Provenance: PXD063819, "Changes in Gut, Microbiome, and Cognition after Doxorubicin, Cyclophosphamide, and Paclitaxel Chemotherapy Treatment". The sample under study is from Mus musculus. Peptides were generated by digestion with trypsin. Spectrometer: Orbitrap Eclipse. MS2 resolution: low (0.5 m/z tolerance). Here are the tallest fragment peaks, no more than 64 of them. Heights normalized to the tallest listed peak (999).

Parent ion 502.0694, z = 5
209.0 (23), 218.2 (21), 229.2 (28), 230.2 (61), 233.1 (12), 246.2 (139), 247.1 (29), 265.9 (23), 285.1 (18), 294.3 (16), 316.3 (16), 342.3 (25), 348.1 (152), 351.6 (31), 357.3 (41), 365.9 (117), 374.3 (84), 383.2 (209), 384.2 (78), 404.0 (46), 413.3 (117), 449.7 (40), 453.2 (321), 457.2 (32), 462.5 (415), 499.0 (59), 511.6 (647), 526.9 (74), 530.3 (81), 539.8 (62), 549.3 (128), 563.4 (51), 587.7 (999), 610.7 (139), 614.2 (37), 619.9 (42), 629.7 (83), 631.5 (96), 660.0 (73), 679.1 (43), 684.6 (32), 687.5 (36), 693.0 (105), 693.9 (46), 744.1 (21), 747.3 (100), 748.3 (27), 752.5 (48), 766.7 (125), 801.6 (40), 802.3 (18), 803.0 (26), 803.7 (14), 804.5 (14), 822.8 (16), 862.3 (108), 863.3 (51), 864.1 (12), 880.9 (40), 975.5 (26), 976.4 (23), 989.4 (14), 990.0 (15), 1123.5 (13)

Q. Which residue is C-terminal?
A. Arginine (R).

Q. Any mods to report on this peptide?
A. Yes. To be listed: a TMT 6/10/11-plex tag on the N-terminus, a TMT 6/10/11-plex tag on K5 and carbamidomethylation on C12.

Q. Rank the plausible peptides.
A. (tmt)-DRPNK(tmt)PAFFIDC(cam)GFHAR
Posterior probability: 0.99
Other possibilities: none found

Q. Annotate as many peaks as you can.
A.
- y2-NH3, 229.2
- y2, 246.2
- y6++, 374.3
- y3, 383.2
- b8+++, 462.5
- b9+++, 511.6
- y4, 530.3
- b10+++, 549.3
- b11+++, 587.7
- b8++, 693.0
- y6, 747.3
- y6 isotope, 748.3
- b9++, 766.7
- y7, 862.3
- y7 isotope, 863.3
- y8, 975.5

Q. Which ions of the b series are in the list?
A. b8, b9, b10 and b11.

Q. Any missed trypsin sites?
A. Missed sites: 0.